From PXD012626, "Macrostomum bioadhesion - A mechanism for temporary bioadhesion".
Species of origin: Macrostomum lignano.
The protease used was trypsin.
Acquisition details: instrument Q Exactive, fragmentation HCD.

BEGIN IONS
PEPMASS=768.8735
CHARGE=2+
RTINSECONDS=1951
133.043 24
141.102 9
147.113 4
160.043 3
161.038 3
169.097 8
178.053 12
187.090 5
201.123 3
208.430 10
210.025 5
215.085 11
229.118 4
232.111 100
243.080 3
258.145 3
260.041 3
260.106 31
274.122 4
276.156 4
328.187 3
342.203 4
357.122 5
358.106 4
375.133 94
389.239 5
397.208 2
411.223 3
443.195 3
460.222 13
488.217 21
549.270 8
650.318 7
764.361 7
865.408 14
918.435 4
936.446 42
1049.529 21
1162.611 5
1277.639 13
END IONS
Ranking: {"C[Carbamidomethyl]VDLIATNTC[Carbamidomethyl]LEK": "very strong, 99%"}
Modifications: carbamidomethylation on C1 and carbamidomethylation on C10; Theoretical neutral mass: 1535.7324 Da; Mass error: +0.1 ppm; Matched intensity: 84%; Backbone bonds with an ion: 11 of 12; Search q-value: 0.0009; Measured neutral mass: 1535.732 Da; Order not shown by the fragments: C1-V2
Fragment ions: 133.043 -> a1, 147.113 -> y1, 201.123 -> internal-DL-CO, 229.118 -> internal-DL, 232.111 -> a2, 258.145 -> y2-H2O, 260.106 -> b2, 274.122 -> internal-C[Carbamidomethyl]L, 276.156 -> y2, 328.187 -> internal-VDL, 342.203 -> internal-DLI, 357.122 -> b3-H2O, 375.133 -> b3, 389.239 -> y3, 460.222 -> a4, 488.217 -> b4, 549.270 -> y4, 650.318 -> y5, 764.361 -> y6, 865.408 -> y7, 918.435 -> y8-H2O, 936.446 -> y8, 1049.529 -> y9, 1162.611 -> y10, 1277.639 -> y11